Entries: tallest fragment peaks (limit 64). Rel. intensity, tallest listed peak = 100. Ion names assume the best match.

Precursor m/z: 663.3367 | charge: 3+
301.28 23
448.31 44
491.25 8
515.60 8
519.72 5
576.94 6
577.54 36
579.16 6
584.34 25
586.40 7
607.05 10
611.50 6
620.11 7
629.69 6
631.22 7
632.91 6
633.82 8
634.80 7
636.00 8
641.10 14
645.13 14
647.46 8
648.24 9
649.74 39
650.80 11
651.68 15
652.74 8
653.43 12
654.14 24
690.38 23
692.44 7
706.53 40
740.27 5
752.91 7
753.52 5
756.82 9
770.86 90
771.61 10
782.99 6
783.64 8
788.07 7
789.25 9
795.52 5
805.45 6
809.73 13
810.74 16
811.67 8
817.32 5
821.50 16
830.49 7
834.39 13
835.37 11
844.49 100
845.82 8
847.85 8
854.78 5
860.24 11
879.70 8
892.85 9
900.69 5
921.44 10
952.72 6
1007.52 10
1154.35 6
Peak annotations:
* 301.28 = y3
* 448.31 = y4
* 577.54 = y5
* 690.38 = y6
* 821.50 = y7
* 1007.52 = y9
* 834.39 = b8
* 491.25 = b9++
* 584.34 = b11++
* 649.74 = b12++
* 770.86 = b14++
* 844.49 = b15++
* 892.85 = b16++
* 921.44 = b17++
* 641.10 = b12-H2O++
* 706.53 = b7 or b13++
Potential peptides:
#1 IHGLADVQFGEMLEFPGK [confident, 99%]
Modifications: none
Chemical formula: C91H138N22O26S
Monoisotopic mass: 1986.9873 Da
Share of listed intensity explained: 55%
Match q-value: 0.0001
Precursor neutral mass: 1986.988 Da
Residues the ladder does not order: I1-Q8, G10-E11

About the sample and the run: The study's record names Bathymodiolus thermophilus and Bathymodiolus azoricus. Sample details: material: gill tissue. The peptides result from digestion with trypsin. Fragment tolerance: 0.5 m/z.